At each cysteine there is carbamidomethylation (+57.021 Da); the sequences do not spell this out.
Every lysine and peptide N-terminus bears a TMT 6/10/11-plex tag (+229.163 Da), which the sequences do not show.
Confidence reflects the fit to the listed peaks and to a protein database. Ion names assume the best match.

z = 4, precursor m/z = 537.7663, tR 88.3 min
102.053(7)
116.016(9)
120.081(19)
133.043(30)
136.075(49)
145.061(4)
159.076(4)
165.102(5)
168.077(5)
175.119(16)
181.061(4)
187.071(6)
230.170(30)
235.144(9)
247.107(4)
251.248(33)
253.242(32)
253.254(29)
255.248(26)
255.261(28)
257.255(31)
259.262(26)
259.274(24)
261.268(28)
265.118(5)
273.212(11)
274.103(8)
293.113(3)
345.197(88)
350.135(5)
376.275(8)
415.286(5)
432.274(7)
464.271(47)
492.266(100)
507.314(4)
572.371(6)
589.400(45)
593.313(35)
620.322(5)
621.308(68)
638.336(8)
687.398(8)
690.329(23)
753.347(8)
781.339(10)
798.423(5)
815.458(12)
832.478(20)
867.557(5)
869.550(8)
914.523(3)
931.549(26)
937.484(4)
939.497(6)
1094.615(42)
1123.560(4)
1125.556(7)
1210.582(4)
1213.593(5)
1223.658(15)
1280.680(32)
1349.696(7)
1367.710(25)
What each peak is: 175.119 y(1) | 589.400 y(3) | 832.478 y(5) | 931.549 y(6) | 1094.615 y(7) | 1223.658 y(8) | 1280.680 y(9) | 1367.710 y(10) | 345.197 b(1) | 492.266 b(2) | 621.308 b(3) | 781.339 b(4) | 572.371 y(3)-NH3 | 687.398 y(4)-NH3 | 815.458 y(5)-NH3 | 914.523 y(6)-NH3 | 1349.696 y(10)-H2O | 464.271 a(2) | 593.313 a(3) | 753.347 a(4) | 145.061 internal-SG | 159.076 internal-GE-CO | 187.071 internal-GE | 265.118 internal-EY-CO | 274.103 internal-SGE | 293.113 internal-EY | 350.135 internal-GEY | 415.286 internal-GK | 120.081 F immonium | 133.043 C(cam) immonium | 136.075 Y immonium | 230.170 tag ion
Peptide matches:
1. DFECSGEYVQDGKR (99%)
Modifications: only the fixed ones | Molecular formula: C86[13C]8H144N22[15N]2O31S | Calculated mass: 2147.0359 Da | Bonds covered: 11 of 13 | Measured neutral mass: 2147.036 Da | Order not shown by the fragments: Q10-D11, G12-K13

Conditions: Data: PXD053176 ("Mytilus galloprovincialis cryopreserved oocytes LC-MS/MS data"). Sampled organism(s): Mytilus galloprovincialis. Conditions of this sample: material: oocytes; multiplexed conditions: seawater control, DMSO 1.5 M, ethylene glycol 1.5 M, each cryoprotectant with flash freezing or monitored slow freezing; fraction: 3. Proteins were digested with trypsin. Which instrument? LTQ Orbitrap Elite.